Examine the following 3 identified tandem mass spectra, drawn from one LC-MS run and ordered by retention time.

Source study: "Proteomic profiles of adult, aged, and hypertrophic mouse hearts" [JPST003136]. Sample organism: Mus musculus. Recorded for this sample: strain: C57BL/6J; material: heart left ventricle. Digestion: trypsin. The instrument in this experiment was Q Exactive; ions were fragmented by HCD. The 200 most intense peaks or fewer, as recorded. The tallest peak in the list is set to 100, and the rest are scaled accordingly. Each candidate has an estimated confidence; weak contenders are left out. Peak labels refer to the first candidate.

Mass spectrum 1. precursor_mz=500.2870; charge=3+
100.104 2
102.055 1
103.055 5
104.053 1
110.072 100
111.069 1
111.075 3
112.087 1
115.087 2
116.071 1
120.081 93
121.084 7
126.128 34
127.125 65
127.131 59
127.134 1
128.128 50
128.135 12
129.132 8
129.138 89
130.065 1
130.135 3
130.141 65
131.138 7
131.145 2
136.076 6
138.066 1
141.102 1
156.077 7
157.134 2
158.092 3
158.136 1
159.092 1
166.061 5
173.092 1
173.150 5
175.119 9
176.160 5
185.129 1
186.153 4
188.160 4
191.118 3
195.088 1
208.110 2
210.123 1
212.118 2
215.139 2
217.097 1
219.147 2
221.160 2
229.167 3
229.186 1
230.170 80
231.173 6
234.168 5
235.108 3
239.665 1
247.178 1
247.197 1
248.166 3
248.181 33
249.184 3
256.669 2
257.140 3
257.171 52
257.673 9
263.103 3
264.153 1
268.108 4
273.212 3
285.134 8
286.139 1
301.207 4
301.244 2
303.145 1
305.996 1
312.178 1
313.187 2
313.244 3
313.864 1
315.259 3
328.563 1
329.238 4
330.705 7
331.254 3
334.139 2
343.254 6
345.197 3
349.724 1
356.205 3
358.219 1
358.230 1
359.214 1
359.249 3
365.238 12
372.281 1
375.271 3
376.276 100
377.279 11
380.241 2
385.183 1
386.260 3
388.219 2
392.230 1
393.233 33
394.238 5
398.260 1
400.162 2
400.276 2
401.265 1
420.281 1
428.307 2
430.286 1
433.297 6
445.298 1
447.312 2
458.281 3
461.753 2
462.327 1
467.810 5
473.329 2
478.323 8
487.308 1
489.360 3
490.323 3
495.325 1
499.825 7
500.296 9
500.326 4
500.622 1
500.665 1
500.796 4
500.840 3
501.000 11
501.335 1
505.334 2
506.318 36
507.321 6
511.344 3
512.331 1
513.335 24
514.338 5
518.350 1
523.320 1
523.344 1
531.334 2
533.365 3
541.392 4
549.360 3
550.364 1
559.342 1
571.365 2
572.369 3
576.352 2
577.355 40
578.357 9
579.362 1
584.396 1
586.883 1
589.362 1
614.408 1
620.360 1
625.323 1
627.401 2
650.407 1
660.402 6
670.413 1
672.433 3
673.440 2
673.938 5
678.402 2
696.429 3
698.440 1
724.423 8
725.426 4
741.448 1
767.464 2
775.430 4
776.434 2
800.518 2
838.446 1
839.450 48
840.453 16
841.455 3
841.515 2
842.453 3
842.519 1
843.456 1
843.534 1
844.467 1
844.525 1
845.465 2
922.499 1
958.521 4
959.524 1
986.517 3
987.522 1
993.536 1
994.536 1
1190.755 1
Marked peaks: y1 +K(tmt) 376.276, y2 +H 513.335, y2^2+ 257.171, y3 +F 660.402, y3^2+ 330.705, y4 +D 775.430, y4^2+ 388.219, y5 +F 922.499, y5^2+ 461.753, y6 +A 993.536, b1 +(tmt)-Y 393.233, b2 +I 506.318, b3 +A 577.355, b4 +F 724.423, b5 +D 839.450, b6 +F 986.517, y1-NH3 359.249, y2-H2O 495.325, b3-H2O 559.342, a1 365.238, a2 478.323, a3 549.360, a4 696.429, a6 958.521, int. IA-CO 157.134, int. IA 185.129, int. FD-CO 235.108, int. FH-CO 257.140, int. FD 263.103, int. FH 285.134, int. AFD 334.139, int. DFH 400.162, Imm-H 110.072, Imm-F 120.081, Imm-Y 136.076, whole tag 230.170, tag reporter 126.128, tag reporter 127.125, tag reporter 127.131, tag reporter 127.134, tag reporter 128.128, tag reporter 128.135, tag reporter 129.132, tag reporter 129.138, tag reporter 130.135, tag reporter 130.141, tag reporter 131.138, tag reporter 131.145, Imm-H isotope 111.075, Imm-F isotope 121.084, whole tag isotope 231.173, y2^2+ isotope 257.673, int. FH isotope 286.139, y1 isotope 377.279, b1 isotope 394.238, b2 isotope 507.321, y2 isotope 514.338, a3 isotope 550.364, b3 isotope 578.357, b3 2nd isotope 579.362, b4 isotope 725.426, y4 isotope 776.434, b5 isotope 840.453, b5 2nd isotope 841.455, a6 isotope 959.524, b6 isotope 987.522, y6 isotope 994.536
Rank 1: (tmt)-YIAFDFHK(tmt)
Confidence: confident, 99%
Also possible: nothing close

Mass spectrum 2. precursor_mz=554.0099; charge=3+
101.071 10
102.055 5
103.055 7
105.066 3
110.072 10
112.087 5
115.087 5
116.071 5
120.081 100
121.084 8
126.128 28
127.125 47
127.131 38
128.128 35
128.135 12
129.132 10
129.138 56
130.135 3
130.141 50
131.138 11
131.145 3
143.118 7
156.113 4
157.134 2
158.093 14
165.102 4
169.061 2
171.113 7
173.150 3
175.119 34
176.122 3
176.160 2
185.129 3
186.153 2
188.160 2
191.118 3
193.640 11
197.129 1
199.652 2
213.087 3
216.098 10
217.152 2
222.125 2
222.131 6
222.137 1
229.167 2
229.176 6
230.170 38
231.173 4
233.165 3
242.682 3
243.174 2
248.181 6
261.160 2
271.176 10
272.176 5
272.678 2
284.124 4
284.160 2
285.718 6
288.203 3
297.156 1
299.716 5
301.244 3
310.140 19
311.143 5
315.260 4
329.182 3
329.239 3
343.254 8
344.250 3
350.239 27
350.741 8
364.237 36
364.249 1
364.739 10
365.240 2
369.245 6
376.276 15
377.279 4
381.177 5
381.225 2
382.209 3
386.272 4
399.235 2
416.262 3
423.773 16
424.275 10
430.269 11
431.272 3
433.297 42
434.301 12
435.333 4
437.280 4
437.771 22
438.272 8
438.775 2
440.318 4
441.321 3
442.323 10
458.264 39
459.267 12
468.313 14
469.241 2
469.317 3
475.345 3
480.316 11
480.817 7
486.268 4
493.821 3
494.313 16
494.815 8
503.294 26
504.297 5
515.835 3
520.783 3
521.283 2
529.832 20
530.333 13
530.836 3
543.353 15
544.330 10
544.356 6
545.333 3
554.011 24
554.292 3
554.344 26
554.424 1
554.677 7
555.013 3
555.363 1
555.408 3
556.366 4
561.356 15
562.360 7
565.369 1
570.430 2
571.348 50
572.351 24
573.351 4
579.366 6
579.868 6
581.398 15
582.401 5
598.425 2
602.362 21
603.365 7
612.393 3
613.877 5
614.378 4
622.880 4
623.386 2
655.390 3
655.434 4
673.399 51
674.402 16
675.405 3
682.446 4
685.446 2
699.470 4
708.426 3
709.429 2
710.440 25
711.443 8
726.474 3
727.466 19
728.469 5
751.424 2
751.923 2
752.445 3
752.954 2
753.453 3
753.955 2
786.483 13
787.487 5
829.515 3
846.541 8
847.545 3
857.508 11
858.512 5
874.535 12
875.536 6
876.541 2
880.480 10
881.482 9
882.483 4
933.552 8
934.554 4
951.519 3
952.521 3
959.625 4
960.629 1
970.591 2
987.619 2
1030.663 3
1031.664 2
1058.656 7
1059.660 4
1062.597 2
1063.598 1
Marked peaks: y1 +R 175.119, y2 +L 288.203, y3 +Q 416.262, y4 +S 503.294, y5 +V 602.362, y6 +A 673.399, y7 +I 786.483, y8 +F 933.552, y9 +E 1062.597, b1 +(tmt)-R 386.272, b1^2+ 193.640, b2^2+ +V 243.174, b3 +L 598.425, b3^2+ 299.716, b4 +E 727.466, b4^2+ 364.237, b5 +F 874.535, b5^2+ 437.771, b6 +I 987.619, b6^2+ 494.313, b7 +A 1058.656, b7^2+ 529.832, b8^2+ +V 579.366, b9^2+ +S 622.880, y1-NH3 158.093, y2-NH3 271.176, y3-NH3 399.235, y4-NH3 486.268, y6-H2O 655.390, b2-NH3 468.313, b3-NH3 581.398, b4-NH3 710.440, b5-NH3 857.508, b6-NH3 970.591, b9-H2O^2+ 613.877, a3 570.430, a4 699.470, a5 846.541, a6 959.625, a7 1030.663, prec^3+ 554.011, int. AV-CO 143.118, int. IA-CO 157.134, int. AV 171.113, int. IA 185.129, int. SQ 216.098, int. FI-CO 233.165, int. FI 261.160, int. SQL 329.182, Imm-Q 101.071, Imm-E 102.055, Imm-R-NH3 112.087, Imm-F 120.081, whole tag 230.170, tag reporter 126.128, tag reporter 127.125, tag reporter 127.131, tag reporter 128.128, tag reporter 128.135, tag reporter 129.132, tag reporter 129.138, tag reporter 130.135, tag reporter 130.141, tag reporter 131.138, tag reporter 131.145, Imm-F isotope 121.084, y1 isotope 176.122, whole tag isotope 231.173, b4^2+ isotope 364.739, b4^2+ 2nd isotope 365.240, b5^2+ isotope 438.272, b5^2+ 2nd isotope 438.775, b2-NH3 isotope 469.317, b6^2+ isotope 494.815, y4 isotope 504.297, b7^2+ isotope 530.333, b7^2+ 2nd isotope 530.836, prec^3+ isotope 554.344, prec^3+ 2nd isotope 554.677, prec^3+ 3rd isotope 555.013, b8^2+ isotope 579.868, b3-NH3 isotope 582.401, y5 isotope 603.365, b9-H2O^2+ isotope 614.378, b9^2+ isotope 623.386, y6 isotope 674.402, y6 2nd isotope 675.405, b4-NH3 isotope 711.443, b4 isotope 728.469, y7 isotope 787.487, a5 isotope 847.545, b5-NH3 isotope 858.512, b5 isotope 875.536, b5 2nd isotope 876.541, y8 isotope 934.554, a6 isotope 960.629, a7 isotope 1031.664, b7 isotope 1059.660, y9 isotope 1063.598
Rank 1: (tmt)-RVLEFIAVSQLR
Confidence: confident, 99%
Also possible: nothing close

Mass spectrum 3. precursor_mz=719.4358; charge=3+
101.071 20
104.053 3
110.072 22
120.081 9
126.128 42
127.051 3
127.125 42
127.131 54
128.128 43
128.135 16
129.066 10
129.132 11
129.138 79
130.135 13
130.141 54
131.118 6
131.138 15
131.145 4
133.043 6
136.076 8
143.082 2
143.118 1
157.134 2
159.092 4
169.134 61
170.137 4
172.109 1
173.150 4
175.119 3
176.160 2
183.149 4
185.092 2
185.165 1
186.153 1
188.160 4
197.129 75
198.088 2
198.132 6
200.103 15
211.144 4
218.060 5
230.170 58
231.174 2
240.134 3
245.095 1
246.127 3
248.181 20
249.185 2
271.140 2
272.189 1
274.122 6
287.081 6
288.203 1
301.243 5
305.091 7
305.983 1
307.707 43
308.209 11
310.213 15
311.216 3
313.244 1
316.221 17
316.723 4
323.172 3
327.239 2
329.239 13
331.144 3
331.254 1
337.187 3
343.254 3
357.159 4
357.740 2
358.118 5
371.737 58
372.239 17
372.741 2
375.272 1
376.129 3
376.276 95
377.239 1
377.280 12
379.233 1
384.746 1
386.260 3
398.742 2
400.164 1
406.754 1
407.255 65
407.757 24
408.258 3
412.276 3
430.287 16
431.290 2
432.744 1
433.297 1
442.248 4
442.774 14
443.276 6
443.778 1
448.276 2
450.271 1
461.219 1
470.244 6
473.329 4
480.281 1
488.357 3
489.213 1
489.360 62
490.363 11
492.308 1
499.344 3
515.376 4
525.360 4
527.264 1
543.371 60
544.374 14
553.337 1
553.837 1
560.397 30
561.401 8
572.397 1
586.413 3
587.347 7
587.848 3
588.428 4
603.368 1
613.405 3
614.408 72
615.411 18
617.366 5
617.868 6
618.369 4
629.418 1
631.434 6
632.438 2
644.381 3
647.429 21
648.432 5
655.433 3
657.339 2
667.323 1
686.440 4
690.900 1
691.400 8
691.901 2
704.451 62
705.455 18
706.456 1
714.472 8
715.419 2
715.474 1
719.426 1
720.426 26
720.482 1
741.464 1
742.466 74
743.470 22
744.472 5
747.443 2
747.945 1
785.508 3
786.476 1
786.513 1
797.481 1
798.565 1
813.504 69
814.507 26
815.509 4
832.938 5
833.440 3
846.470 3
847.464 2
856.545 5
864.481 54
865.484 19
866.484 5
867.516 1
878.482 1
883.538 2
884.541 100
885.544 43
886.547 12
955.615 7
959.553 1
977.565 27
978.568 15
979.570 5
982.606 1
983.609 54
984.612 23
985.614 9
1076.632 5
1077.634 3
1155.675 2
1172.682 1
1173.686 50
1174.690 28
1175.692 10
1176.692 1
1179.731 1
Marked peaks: y1 +K(tmt) 376.276, y2 +L 489.360, y3 +A 560.397, y4 +S 647.429, y5 +G 704.451, y6 +C(cam) 864.481, y6^2+ 432.744, y7 +L 977.565, y8 +V 1076.632, y9 +P 1173.686, y9^2+ 587.347, b1 +(tmt)-V 329.239, b2 +T 430.287, b3 +L 543.371, b4 +A 614.408, b5 +Q 742.466, b6 +A 813.504, b7 +A 884.541, b8 +V 983.609, b10 +PV 1179.731, y3-NH3^2+ 272.189, y4-H2O 629.418, y5-H2O 686.440, y6-H2O 846.470, y7-H2O 959.553, y7-H2O^2+ 480.281, y9-H2O 1155.675, b2-H2O 412.276, b3-H2O 525.360, b7-NH3 867.516, a1 301.243, a3 515.376, a4 586.413, a5 714.472, a6 785.508, a7 856.545, a8 955.615, int. AA 143.082, int. VP-CO 169.134, int. AQ-CO 172.109, int. VP 197.129, int. AQ 200.103, int. C(cam)G 218.060, int. LC(cam)-CO 246.127, int. AQA 271.140, int. LC(cam) 274.122, int. C(cam)GS-H2O 287.081, int. C(cam)GS 305.091, int. PVL 310.213, int. LC(cam)G 331.144, int. C(cam)GSA 376.129, int. PVLC(cam) 470.244, int. PVLC(cam)G 527.264, Imm-Q 101.071, Imm-C(cam) 133.043, whole tag 230.170, tag reporter 126.128, tag reporter 127.125, tag reporter 127.131, tag reporter 128.128, tag reporter 128.135, tag reporter 129.132, tag reporter 129.138, tag reporter 130.135, tag reporter 130.141, tag reporter 131.138, tag reporter 131.145, int. VP-CO isotope 170.137, int. VP isotope 198.132, whole tag isotope 231.174, int. PVL isotope 311.216, y1 isotope 377.280, b2 isotope 431.290, y2 isotope 490.363, b3 isotope 544.374, y3 isotope 561.401, y9^2+ isotope 587.848, b4 isotope 615.411, y4 isotope 648.432, y5 isotope 705.455, y5 2nd isotope 706.456, a5 isotope 715.474, b5 isotope 743.470, b5 2nd isotope 744.472, a6 isotope 786.513, b6 isotope 814.507, b6 2nd isotope 815.509, y6 isotope 865.484, y6 2nd isotope 866.484, b7 isotope 885.544, b7 2nd isotope 886.547, y7 isotope 978.568, y7 2nd isotope 979.570, b8 isotope 984.612, b8 2nd isotope 985.614, y8 isotope 1077.634, y9 isotope 1174.690, y9 2nd isotope 1175.692, y9 3rd isotope 1176.692
Rank 1: (tmt)-VTLAQAAVPVLC(cam)GSALK(tmt)
Confidence: confident, 99%
Also possible: nothing close